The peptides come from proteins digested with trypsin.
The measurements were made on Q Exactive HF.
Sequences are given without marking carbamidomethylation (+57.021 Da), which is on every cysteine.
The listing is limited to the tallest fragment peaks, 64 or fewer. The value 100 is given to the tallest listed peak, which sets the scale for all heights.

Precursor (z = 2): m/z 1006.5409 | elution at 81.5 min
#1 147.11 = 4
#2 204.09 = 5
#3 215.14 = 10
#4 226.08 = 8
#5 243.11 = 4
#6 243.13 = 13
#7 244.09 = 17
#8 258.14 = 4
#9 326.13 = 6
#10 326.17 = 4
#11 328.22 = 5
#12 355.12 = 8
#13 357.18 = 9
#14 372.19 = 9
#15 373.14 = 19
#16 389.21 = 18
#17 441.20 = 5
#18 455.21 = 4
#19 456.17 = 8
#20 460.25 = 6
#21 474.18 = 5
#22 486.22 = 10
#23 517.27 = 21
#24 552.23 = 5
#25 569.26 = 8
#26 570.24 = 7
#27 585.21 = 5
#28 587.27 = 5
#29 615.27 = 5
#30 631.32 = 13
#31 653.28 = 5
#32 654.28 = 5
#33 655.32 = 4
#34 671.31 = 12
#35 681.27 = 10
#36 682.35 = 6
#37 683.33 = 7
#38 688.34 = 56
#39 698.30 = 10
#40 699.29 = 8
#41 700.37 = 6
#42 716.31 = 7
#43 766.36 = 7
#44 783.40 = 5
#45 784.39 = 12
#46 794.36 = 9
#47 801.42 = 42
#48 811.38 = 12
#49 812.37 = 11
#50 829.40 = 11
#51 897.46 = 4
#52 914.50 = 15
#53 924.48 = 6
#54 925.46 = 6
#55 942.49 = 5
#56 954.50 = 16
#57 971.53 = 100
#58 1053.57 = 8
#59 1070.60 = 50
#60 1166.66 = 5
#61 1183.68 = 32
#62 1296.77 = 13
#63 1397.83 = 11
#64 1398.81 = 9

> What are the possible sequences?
{"LENEETLLVGILGNGANQK": "secure"}

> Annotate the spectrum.
147.11 y1, 389.21 y3, 460.25 y4, 517.27 y5, 631.32 y6, 688.34 y7, 801.42 y8, 914.50 y9, 971.53 y10, 1070.60 y11, 1183.68 y12, 1296.77 y13, 243.13 b2, 357.18 b3, 486.22 b4, 716.31 b6, 829.40 b7, 942.49 b8, 258.14 y2-17, 372.19 y3-17, 671.31 y7-17, 954.50 y10-17, 1053.57 y11-17, 1166.66 y12-17, 698.30 b6-18, 699.29 b6-17, 811.38 b7-18, 812.37 b7-17, 924.48 b8-18, 925.46 b8-17, 215.14 a2, 226.08 internal-EN-18, 243.11 internal-NQ, 244.09 internal-EN, 328.22 internal-TLL, 373.14 internal-ENE, 474.18 internal-NEET

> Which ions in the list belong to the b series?
b2, b3, b4, b6, b7 and b8.

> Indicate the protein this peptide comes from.
Uncharacterized protein (DPMN_187041, A0A9D4I8P9), residues 31 to 49; it is shared, with other genes numbering 1.

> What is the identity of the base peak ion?
That's y10 at m/z 971.53, in other words the last 10 residues (GILGNGANQK), charge 1+.

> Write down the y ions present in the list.
y1, y3, y4, y5, y6, y7, y8, y9, y10, y11, y12 and y13.